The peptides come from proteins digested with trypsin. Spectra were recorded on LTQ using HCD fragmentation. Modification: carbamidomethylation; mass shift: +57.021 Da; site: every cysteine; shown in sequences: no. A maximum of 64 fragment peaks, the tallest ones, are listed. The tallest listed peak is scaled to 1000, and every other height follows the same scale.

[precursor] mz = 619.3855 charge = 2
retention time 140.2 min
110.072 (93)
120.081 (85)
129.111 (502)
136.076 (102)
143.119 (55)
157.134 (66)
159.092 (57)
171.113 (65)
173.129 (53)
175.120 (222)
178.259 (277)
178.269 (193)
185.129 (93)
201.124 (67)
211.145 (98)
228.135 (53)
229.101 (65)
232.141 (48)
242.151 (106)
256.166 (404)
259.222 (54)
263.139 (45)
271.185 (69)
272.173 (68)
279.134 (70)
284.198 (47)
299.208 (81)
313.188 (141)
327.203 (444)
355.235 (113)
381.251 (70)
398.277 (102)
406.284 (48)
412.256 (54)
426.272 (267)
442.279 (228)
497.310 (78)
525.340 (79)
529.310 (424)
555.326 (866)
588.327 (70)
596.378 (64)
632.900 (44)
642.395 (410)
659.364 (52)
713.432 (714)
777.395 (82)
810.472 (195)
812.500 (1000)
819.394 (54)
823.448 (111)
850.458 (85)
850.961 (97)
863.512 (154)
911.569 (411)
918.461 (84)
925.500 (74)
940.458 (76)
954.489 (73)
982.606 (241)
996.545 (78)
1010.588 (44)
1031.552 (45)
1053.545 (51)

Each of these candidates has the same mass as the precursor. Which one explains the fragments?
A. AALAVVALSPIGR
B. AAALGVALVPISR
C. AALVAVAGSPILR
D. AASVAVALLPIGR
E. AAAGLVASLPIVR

Answer: A
A count of matched b and y ions gives 14 for A, 3 for B, 11 for C, 3 for D and 1 for E.

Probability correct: 99%
Annotation: 175.120 y1, 232.141 y2, 442.279 y4, 529.310 y5, 642.395 y6, 713.432 y7, 812.500 y8, 911.569 y9, 982.606 y10, 256.166 b3, 327.203 b4, 426.272 b5, 525.340 b6, 596.378 b7, 313.188 y6-NH3^2+, 299.208 a4, 398.277 a5, 143.119 internal AV-CO, 157.134 internal AL-CO, 171.113 internal AV, 173.129 internal LS-CO, 185.129 internal AL, 201.124 internal LS, 211.145 internal PI, 284.198 internal LAV, 355.235 internal ALAV